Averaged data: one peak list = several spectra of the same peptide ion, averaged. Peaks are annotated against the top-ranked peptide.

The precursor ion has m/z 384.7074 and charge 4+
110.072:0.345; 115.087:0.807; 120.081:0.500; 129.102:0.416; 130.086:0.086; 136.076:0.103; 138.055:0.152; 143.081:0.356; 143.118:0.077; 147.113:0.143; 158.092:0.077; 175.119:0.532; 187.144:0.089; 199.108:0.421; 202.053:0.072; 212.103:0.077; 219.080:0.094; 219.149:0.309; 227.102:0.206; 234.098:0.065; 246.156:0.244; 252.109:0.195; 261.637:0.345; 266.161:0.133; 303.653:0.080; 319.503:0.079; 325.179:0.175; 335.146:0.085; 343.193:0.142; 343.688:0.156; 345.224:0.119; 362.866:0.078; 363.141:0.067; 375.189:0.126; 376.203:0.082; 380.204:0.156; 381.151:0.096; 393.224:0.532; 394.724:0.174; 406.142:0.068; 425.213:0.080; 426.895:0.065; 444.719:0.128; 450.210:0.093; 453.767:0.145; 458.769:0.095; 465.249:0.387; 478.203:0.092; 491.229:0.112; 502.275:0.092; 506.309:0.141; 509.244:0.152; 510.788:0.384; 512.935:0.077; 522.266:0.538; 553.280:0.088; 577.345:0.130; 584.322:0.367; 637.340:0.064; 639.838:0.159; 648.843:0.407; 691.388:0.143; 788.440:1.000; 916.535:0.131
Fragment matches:
175.12,y1+ +R
246.16,y2+ +A
393.22,y3+ +F
506.31,y4+ +L
577.35,y5+ +A
691.39,y6+ +N
788.44,y7+ +P
394.72,y7++
916.54,y8+ +K
458.77,y8++
584.32,y11++ +GGH
648.84,y12++ +E
465.25,y13+++ +P
143.08,b2+ +AA
158.09,y1-NH3+
639.84,y12-H2O++
115.09,a2+
380.20,precursor-H2O++++
199.11,internal PE-CO
212.10,internal PN
227.10,internal PE
252.11,internal GGH
266.16,internal HK
381.15,internal EGGH
478.20,internal PEGGH
110.07,imm(H)
120.08,imm(F)
Best match: AAPEGGHKPNALFAR, probability 99%
PTMs: none
Formula: C68H106N22O19
Bonds covered: 11 of 14
Protein: Multidrug resistance protein MdtF (mdtF, P37637)
Location: 499-513
Species: Escherichia coli
Stretches of unproven order: G5-H7

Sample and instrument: Sample species: Escherichia coli. Fragmentation mode: HCD.